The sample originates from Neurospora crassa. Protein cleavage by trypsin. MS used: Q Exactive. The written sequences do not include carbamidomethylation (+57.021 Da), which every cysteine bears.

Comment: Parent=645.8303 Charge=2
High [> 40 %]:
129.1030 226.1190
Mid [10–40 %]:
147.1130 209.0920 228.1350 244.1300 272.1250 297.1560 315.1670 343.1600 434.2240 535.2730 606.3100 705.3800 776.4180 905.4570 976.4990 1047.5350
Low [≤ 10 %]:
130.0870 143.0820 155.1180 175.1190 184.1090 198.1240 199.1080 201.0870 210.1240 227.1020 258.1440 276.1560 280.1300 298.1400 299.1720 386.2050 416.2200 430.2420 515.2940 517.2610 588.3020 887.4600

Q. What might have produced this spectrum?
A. DKAAEAVATGTEK, 99%

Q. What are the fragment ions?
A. {"y1": 147.1130, "y2": 276.1560, "y4": 434.2240, "y5": 535.2730, "y6": 606.3100, "y7": 705.3800, "y8": 776.4180, "y9": 905.4570, "y10": 976.4990, "y11": 1047.5350, "b2": 244.1300, "b3": 315.1670, "b4": 386.2050, "y1-18": 129.1030, "y1-17": 130.0870, "y2-18": 258.1440, "y5-18": 517.2610, "y6-18": 588.3020, "b2-18": 226.1190, "b2-17": 227.1020, "b3-18": 297.1560, "b3-17": 298.1400, "int. AA": 143.0820, "int. AE": 201.0870, "int. AAE": 272.1250, "int. AAEA": 343.1600}